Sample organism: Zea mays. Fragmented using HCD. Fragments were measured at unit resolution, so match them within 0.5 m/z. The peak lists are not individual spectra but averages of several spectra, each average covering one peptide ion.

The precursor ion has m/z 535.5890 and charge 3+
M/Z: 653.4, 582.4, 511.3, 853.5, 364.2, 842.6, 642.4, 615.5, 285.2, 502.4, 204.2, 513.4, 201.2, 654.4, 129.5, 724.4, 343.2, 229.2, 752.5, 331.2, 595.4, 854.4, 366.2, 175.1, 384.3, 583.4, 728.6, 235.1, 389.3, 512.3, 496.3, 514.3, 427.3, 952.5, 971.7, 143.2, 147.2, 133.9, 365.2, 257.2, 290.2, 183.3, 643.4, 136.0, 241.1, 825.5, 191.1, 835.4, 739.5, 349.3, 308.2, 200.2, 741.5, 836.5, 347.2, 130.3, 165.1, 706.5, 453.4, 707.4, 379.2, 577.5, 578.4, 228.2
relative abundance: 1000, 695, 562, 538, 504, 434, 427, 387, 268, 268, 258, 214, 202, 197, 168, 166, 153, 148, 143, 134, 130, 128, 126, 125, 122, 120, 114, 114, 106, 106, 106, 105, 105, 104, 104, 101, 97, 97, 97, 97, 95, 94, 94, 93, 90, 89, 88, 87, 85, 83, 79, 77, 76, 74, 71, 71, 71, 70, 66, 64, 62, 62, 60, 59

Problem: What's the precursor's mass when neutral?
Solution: First m/z − 1.00728, then × 3: 1603.745 Da.

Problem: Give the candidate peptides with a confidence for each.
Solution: NPHFVEEVAAFC(cam)GK
Conf.: confident, 99%

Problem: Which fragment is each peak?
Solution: 147.2 = y1, 175.1 = b3 2+, 204.2 = y2, 331.2 = b3-H2O, 347.2 = y3-NH3, 349.3 = b3, 364.2 = y3, 365.2 = y3 isotope, 427.3 = b7 2+, 496.3 = b4, 511.3 = y4, 577.5 = b5-H2O, 582.4 = y5, 583.4 = y5 isotope, 595.4 = b5, 653.4 = y6, 654.4 = y6 isotope, 706.5 = b6-H2O, 724.4 = b6, 752.5 = y7, 835.4 = b7-H2O, 853.5 = b7, 854.4 = b7 isotope, 952.5 = b8

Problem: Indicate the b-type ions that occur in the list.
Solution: b3, b4, b5, b6, b7 and b8.

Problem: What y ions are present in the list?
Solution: y1, y2, y3, y4, y5, y6 and y7.

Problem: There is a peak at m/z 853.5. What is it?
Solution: m/z 853.5 is identified as b7, representing the first 7 residues (NPHFVEE), charge 1+.